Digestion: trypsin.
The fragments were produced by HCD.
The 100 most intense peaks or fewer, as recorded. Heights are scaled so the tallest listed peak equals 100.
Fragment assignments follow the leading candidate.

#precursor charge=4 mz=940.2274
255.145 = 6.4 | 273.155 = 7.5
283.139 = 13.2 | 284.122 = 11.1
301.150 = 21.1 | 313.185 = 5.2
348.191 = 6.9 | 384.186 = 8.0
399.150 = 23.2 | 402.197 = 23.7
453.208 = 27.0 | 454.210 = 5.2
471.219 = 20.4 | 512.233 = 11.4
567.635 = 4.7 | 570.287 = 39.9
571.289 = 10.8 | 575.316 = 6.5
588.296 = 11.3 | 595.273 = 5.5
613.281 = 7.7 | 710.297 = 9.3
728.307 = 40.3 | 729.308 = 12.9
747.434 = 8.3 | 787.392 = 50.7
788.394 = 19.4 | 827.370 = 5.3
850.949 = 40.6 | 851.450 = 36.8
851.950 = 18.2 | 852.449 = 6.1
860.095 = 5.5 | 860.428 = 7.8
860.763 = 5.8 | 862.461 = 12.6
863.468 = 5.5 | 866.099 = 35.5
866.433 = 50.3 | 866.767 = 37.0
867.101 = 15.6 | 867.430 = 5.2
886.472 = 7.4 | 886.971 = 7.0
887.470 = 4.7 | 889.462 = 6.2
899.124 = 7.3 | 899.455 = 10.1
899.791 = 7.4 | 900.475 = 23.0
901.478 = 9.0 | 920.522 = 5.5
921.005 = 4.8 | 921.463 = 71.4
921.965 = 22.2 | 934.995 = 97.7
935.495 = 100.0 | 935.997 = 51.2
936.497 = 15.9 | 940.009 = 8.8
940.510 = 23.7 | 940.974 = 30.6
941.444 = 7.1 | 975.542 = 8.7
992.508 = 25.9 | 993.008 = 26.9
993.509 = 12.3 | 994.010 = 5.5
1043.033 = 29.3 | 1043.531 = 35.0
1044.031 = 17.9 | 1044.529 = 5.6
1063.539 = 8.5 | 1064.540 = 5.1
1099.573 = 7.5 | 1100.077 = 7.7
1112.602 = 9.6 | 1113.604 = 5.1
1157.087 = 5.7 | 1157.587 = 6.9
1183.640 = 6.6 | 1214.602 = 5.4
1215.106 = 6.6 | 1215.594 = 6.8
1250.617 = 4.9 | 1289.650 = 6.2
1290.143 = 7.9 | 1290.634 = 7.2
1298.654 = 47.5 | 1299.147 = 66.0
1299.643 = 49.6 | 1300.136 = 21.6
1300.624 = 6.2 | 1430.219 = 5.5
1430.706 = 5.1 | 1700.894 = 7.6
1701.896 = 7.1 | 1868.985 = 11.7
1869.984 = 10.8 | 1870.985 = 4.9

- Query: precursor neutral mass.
  Neutral mass = 4 × (m/z − 1.00728) = 3756.880 Da.

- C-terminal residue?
  R, arginine.

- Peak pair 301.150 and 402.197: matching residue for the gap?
  Observed difference: 101.047. Matching residue: threonine (T). Residue mass: 101.048.

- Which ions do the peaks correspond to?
  273.155 a3
283.139 b3-H2O
284.122 int. PAD
301.150 b3
313.185 int. QAI
348.191 int. AIY
384.186 b4-H2O
399.150 int. PADD
402.197 b4
471.219 b5-H2O
512.233 int. PADDL
567.635 y16+++
570.287 b6-H2O
571.289 b6-H2O 13C
588.296 b6
613.281 int. PADDLT
747.434 y7
787.392 b8
788.394 b8 13C
850.949 y16++
851.450 y16++ 13C
851.950 y16++ 13C2
852.449 y16++ 13C3
862.461 y8
863.468 y8 13C
866.099 y25+++
866.433 y25+++ 13C
866.767 y25+++ 13C2
867.101 y25+++ 13C3
886.472 y17++
886.971 y17++ 13C
887.470 y17++ 13C2
899.124 y26+++
899.455 y26+++ 13C
899.791 y26+++ 13C2
900.475 b9
901.478 b9 13C
934.995 y18++
935.495 y18++ 13C
935.997 y18++ 13C2
936.497 y18++ 13C3
975.542 y9
992.508 y19++
993.008 y19++ 13C
993.509 y19++ 13C2
994.010 y19++ 13C3
1043.033 y20++
1043.531 y20++ 13C
1044.031 y20++ 13C2
1044.529 y20++ 13C3
1063.539 b10
1064.540 b10 13C
1099.573 y21++
1100.077 y21++ 13C
1112.602 y10
1113.604 y10 13C
1157.087 y22++
1157.587 y22++ 13C
1183.640 y11
1214.602 y23++
1215.106 y23++ 13C
1289.650 y25-H2O++
1290.143 y25-H2O++ 13C
1290.634 y25-H2O++ 13C2
1298.654 y25++
1299.147 y25++ 13C
1299.643 y25++ 13C2
1300.136 y25++ 13C3
1700.894 y16
1701.896 y16 13C
1868.985 y18
1869.984 y18 13C
1870.985 y18 13C2

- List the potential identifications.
  [Carbamyl]-GSITSVQAIYVPADDLTDPAPATTFAHLDATTVLSR [99%]

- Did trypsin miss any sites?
  None were missed.

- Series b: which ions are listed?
  b3, b4, b6, b8, b9 and b10.

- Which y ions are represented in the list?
  y7, y8, y9, y10, y11, y16, y17, y18, y19, y20, y21, y22, y23, y25 and y26.